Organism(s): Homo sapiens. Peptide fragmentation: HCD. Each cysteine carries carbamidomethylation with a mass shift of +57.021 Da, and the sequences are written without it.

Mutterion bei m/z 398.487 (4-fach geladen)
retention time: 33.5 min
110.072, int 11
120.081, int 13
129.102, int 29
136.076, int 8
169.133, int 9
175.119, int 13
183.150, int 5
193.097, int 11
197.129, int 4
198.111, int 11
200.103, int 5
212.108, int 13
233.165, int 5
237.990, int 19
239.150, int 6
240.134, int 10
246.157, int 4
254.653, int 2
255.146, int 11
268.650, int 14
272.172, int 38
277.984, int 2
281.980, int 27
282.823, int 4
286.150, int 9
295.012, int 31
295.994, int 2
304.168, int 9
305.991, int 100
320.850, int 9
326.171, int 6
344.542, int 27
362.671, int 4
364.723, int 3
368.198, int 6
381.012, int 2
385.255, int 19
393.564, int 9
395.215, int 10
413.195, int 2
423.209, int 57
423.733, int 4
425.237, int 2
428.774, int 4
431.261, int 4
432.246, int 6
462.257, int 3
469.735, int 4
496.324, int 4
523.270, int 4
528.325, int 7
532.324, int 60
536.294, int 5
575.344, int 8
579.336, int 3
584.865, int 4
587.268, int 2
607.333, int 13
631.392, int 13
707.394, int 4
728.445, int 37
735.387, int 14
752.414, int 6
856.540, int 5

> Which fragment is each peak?
175.119 is y(1), 272.172 is y(2), 385.255 is y(3), 532.324 is y(4), 631.392 is y(5), 728.445 is y(6), 364.723 is y(6)^2, 856.540 is y(7), 428.774 is y(7)^2, 528.325 is y(9)^2, 584.865 is y(10)^2, 286.150 is b(2), 423.209 is b(3), 212.108 is b(3)^2, 536.294 is b(4), 268.650 is b(4)^2, 607.333 is b(5), 304.168 is b(5)^2, 735.387 is b(6), 368.198 is b(6)^2, 432.246 is b(7)^2, 320.850 is b(8)^3, 255.146 is y(2)-NH3, 423.733 is b(7)-NH3^2, 395.215 is a(3), 579.336 is a(5), 707.394 is a(6), 169.133 is internal-PV-CO, 197.129 is internal-PV, 200.103 is internal-AQ, 110.072 is immonium H, 120.081 is immonium F

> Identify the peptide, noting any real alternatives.
REHLAQKPVFLPR
Assignment confidence: 99%